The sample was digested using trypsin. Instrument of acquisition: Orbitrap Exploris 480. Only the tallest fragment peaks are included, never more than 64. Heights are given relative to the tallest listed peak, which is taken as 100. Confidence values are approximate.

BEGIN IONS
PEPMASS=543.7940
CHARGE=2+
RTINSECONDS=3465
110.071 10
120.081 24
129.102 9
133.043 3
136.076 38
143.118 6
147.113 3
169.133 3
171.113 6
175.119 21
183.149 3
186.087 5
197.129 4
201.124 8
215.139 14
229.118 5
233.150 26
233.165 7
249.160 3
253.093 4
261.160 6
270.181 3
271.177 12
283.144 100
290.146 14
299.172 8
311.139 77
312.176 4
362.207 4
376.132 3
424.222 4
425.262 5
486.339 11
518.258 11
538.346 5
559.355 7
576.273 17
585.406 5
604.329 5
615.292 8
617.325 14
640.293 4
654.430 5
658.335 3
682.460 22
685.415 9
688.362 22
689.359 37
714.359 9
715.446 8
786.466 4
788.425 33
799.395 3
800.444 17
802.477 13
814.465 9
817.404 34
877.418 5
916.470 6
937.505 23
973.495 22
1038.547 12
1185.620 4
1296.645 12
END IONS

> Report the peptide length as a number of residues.
It has 10 residues.

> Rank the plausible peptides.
{"LGVEAVLDDR": "confident, 99%"}

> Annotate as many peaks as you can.
y1 175.119 | y2 290.146 | y4 518.258 | y5 617.325 | y6 688.362 | y7 817.404 | y8 916.470 | y9 973.495 | b2 171.113 | b3 270.181 | y7-H2O 799.395 | a2 143.118

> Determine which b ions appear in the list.
b2 and b3.

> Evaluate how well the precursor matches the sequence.
The calculated m/z equals 543.7931; accordingly, the error equals +1.6 ppm.

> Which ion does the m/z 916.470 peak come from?
The ion y8 gives the peak at m/z 916.470; it corresponds to the last 8 residues (VEAVLDDR), charge 1+.